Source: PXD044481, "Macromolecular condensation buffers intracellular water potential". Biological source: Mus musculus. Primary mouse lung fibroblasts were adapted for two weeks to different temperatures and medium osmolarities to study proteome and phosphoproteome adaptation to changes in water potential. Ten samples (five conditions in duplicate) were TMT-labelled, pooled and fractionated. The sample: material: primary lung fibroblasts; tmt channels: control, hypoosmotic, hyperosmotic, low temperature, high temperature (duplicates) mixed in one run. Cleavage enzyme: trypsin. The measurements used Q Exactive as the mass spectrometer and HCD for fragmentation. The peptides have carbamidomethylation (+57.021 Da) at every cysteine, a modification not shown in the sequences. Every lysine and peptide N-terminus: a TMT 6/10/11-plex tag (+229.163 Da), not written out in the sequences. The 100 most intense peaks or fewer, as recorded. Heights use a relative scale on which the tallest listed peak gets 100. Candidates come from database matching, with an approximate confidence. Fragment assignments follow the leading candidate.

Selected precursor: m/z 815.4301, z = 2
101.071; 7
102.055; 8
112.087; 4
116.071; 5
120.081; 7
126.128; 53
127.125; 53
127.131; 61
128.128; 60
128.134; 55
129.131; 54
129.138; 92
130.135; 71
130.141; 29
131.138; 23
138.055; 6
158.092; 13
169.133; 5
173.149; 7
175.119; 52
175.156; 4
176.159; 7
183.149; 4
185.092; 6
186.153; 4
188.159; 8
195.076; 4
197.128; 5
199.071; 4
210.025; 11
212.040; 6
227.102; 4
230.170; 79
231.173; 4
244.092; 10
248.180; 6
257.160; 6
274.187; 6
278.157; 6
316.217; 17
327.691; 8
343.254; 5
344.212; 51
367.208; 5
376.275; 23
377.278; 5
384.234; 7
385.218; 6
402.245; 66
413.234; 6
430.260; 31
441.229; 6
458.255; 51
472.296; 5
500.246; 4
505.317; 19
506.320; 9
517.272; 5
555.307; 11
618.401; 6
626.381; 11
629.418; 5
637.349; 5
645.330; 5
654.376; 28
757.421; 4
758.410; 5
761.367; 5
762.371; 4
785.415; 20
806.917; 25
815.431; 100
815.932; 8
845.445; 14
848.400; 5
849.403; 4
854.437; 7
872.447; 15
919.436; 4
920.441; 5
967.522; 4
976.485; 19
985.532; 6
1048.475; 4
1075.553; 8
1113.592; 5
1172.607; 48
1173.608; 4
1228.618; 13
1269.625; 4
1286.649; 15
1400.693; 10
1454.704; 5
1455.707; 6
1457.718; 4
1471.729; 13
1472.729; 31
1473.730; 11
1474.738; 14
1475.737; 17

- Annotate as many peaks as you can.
  y1 +R at 175.119 | y2 +V at 274.187 | y3 +Q at 402.245 | y4 +D at 517.272 | y5 +Q at 645.330 | y6 +L at 758.410 | y7 +S at 845.445 | y8 +M at 976.485 | y9 +V at 1075.553 | y10 +P at 1172.607 | y11 +N at 1286.649 | b1 +N at 344.212 | b2 +N at 458.255 | b3 +P at 555.307 | b4 +V at 654.376 | b5 +M at 785.415 | b6 +S at 872.447 | b7 +L at 985.532 | b8 +Q at 1113.592 | b9 +D at 1228.618 | y1-NH3 at 158.092 | y2-NH3 at 257.160 | y3-H2O at 384.234 | y3-NH3 at 385.218 | y4-NH3 at 500.246 | y11-NH3 at 1269.625 | b2-NH3 at 441.229 | b4-NH3 at 637.349 | b6-H2O at 854.437 | b7-H2O at 967.522 | a1 at 316.217 | a2 at 430.260 | a4 at 626.381 | a5 at 757.421 | p-NH3(2+) at 806.917 | p(2+) at 815.431 | int. PV-CO at 169.133 | int. PV at 197.128 | int. QD at 244.092 | Imm-Q at 101.071 | Imm-R-NH3 at 112.087 | intact tag at 230.170 | reporter at 126.128 | reporter at 127.125 | reporter at 127.131 | reporter at 128.128 | reporter at 128.134 | reporter at 129.131 | reporter at 129.138 | reporter at 130.135 | reporter at 130.141 | reporter at 131.138 | intact tag iso1 at 231.173 | p(2+) iso1 at 815.932 | y10 iso1 at 1173.608

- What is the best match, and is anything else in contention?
  NNPVMSLQDQVR - 99%

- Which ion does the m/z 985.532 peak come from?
  The peak at m/z 985.532 is the ion b7, which here means the first 7 residues (NNPVMSL), charge 1+.

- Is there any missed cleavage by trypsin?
  No, none.